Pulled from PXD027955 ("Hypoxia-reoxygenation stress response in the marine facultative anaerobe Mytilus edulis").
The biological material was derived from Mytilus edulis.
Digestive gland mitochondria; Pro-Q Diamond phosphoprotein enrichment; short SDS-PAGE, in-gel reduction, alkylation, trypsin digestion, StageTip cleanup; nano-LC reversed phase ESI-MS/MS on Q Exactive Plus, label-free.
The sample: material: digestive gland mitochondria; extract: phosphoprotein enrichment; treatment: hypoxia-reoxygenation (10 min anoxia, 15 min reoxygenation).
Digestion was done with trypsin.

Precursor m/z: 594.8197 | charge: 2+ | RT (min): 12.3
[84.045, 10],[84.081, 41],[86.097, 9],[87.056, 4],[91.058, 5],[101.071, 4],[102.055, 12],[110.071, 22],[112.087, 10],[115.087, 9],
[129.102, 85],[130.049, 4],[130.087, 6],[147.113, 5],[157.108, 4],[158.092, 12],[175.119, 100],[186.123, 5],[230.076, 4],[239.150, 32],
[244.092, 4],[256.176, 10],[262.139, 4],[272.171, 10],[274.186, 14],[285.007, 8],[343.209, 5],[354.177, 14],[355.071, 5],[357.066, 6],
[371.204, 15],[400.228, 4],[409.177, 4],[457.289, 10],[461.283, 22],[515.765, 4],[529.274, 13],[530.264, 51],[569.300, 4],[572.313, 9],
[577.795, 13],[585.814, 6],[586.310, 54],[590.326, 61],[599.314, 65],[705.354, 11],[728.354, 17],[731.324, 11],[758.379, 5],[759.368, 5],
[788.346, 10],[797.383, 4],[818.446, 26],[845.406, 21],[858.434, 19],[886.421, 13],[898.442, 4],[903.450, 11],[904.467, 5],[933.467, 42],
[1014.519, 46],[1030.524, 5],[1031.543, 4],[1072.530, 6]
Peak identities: y1 +R at 175.119, y4 +SAK at 461.283, y5 +E at 590.326, y6 +D at 705.354, y7 +L at 818.446, y8 +D at 933.467, b2 +VR at 256.176, b3 +D at 371.204, b5 +LD at 599.314, b6 +E at 728.354, b8 +SA at 886.421, b9 +K at 1014.519, y1-18 at 157.108, y1-17 at 158.092, y5-18 at 572.313, y9-17 at 1072.530, b2-17 at 239.150, b3-17 at 354.177, b7-18 at 797.383, a3 at 343.209, a8 at 858.434, precursor-18^2 at 585.814, precursor-17^2 at 586.310, imm. E-18 at 84.045, imm. K-17 at 84.081, imm. L/I at 86.097, imm. E at 102.055, imm. R-17 at 112.087
Sequences that fit:
1. VRDLDESAKR: 99%
Chemical formula: C48H85N17O18 | Precursor mass error: -0.8 ppm | Explained intensity: 64% | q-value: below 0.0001 | Neutral mass: 1187.625 Da